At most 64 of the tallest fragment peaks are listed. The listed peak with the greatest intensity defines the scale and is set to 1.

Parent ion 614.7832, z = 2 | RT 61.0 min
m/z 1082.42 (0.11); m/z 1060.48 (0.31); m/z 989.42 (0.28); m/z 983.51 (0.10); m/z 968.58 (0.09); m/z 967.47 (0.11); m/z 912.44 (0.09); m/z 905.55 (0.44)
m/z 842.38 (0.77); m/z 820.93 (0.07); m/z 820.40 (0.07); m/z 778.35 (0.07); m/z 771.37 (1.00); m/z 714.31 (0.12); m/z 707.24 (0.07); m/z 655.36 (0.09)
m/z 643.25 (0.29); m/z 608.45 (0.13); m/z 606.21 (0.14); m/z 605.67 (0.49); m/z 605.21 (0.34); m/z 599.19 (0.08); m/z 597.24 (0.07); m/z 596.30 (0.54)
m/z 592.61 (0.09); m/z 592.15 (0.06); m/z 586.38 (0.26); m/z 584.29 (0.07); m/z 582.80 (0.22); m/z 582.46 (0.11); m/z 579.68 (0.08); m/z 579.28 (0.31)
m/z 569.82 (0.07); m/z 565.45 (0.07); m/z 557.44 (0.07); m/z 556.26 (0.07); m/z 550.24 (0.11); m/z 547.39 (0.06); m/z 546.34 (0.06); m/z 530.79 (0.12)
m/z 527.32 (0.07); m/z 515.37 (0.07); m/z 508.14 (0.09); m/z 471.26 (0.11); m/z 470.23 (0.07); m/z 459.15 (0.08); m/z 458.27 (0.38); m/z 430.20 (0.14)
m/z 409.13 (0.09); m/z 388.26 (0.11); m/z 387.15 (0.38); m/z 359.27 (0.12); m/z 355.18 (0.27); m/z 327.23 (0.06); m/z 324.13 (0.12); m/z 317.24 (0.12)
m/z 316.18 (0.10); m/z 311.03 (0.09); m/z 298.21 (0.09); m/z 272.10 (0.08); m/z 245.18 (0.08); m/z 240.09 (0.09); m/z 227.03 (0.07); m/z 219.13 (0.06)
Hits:
- APAFAGASFM[Oxidation]DK - confident
Molecular formula: C55H81N13O17S
Calculated monoisotopic mass: 1227.5594 Da
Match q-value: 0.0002
Neutral mass: 1227.552 Da
Residues whose order the peaks leave open: none
Fragment matches: 409.13 (y3) | 556.26 (y4) | 643.25 (y5) | 714.31 (y6) | 771.37 (y7) | 842.38 (y8) | 989.42 (y9) | 1060.48 (y10) | 530.79 (y10 2+) | 579.28 (y11 2+) | 240.09 (b3) | 387.15 (b4) | 458.27 (b5) | 515.37 (b6) | 586.38 (b7) | 820.40 (b9) | 967.47 (b10) | 1082.42 (b11) | 245.18 (y2-NH3) | 655.36 (b8-H2O) | 359.27 (a4) | 430.20 (a5) | 605.67 (parent-H2O 2+) | 388.26 (b4 M+1) | 459.15 (b5 M+1)

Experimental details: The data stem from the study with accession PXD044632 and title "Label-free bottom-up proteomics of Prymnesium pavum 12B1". The sample derives from Prymnesium parvum. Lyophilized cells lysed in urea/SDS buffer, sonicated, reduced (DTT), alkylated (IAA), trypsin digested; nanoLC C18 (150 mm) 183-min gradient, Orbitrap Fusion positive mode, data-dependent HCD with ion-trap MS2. Recorded for this sample: strain: 12B1; material: lyophilized cell pellet; extract: tryptic peptides (urea/SDS lysate). The enzyme used for digestion was trypsin. Data were collected with CID fragmentation on Orbitrap Fusion. The fragment scans are low resolution (about ±0.5 m/z).